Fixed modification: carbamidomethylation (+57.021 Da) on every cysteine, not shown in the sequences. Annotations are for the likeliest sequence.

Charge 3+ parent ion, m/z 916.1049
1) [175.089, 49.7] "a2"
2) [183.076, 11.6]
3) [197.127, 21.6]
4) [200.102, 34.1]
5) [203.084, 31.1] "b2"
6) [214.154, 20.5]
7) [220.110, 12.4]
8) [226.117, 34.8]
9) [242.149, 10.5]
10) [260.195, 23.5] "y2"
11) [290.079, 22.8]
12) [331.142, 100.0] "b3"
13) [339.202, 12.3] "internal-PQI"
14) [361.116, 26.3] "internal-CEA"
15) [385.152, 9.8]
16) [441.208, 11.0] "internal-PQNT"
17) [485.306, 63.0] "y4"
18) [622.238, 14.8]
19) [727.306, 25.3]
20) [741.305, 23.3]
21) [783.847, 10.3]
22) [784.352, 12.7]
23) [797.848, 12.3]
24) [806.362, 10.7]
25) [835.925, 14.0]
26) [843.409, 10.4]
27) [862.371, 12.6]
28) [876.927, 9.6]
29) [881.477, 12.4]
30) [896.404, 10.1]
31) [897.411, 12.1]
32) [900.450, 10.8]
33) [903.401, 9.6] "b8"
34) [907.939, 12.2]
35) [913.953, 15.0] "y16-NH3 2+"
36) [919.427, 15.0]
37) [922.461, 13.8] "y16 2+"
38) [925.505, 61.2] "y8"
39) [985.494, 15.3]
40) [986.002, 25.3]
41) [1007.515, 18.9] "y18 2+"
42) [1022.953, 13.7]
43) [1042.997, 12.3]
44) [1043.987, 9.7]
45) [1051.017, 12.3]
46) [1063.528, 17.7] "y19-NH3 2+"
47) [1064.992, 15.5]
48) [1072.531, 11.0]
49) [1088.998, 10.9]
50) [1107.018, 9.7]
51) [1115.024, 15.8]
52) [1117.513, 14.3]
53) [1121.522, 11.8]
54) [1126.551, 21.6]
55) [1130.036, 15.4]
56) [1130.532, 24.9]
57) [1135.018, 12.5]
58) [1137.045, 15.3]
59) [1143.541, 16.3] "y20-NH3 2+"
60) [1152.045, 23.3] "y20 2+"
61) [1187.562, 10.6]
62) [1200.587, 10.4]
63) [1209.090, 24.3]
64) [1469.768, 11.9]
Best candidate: MAQICEAVENSPLIQVPQNTPQIK + a calcium ion in place of two protons (+37.947 Da) (site open)
Match probability: 40%
Not ruled out: another sequence or form - 60%
Observed mass: 2745.293 Da

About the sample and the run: The specimen is from Flavobacterium johnsoniae UW101. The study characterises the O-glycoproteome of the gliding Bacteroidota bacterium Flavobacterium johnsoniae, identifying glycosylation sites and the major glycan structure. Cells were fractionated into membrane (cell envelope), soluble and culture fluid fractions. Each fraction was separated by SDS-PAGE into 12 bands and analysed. Experimental condition: strain: UW101; material: soluble fraction; extract: SDS-PAGE gel bands, trypsin digest. Digestion protease: trypsin. Instrument = Orbitrap Fusion Lumos.